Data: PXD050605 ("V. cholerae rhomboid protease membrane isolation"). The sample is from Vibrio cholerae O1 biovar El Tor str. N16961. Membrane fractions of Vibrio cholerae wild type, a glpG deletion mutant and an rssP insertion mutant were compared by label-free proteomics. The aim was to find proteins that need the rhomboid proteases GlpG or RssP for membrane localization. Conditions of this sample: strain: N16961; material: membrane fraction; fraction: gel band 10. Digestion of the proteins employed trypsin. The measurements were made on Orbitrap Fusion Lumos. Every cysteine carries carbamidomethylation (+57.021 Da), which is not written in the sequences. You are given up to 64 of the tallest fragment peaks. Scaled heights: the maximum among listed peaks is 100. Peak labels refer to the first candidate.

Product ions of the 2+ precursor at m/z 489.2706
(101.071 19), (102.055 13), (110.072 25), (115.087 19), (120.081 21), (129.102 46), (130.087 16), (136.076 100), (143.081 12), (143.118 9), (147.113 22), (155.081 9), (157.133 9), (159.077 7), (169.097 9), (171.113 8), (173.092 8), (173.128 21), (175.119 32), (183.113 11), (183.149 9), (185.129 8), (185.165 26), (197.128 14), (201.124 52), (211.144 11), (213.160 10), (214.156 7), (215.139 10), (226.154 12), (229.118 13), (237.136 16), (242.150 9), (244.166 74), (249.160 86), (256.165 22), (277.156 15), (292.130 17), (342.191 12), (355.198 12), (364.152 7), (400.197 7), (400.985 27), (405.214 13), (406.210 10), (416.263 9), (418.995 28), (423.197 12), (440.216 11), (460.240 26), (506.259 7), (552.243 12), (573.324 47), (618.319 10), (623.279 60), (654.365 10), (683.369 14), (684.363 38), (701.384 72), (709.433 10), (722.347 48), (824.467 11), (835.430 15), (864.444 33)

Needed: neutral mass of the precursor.
Using (m/z − 1.00728) × 2, the mass is 976.527 Da.

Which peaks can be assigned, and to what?
- 101.071: imm(Q)
- 102.055: imm(E)
- 129.102: y1-H2O
- 130.087: y1-NH3
- 136.076: imm(Y)
- 147.113: y1
- 173.128: internal-IS-CO
- 183.113: internal-IS-H2O
- 201.124: internal-IS
- 214.156: internal-QI-CO
- 226.154: y2-H2O
- 242.150: internal-QI
- 244.166: y2
- 249.160: a2
- 277.156: b2
- 292.130: internal-YQ
- 342.191: y6-H2O 2+
- 355.198: y3-H2O
- 405.214: b3
- 460.240: y4
- 573.324: y5
- 683.369: y6-H2O
- 684.363: y6-NH3
- 701.384: y6
- 864.444: y7

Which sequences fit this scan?
LYQISEPK
How sure: 0.99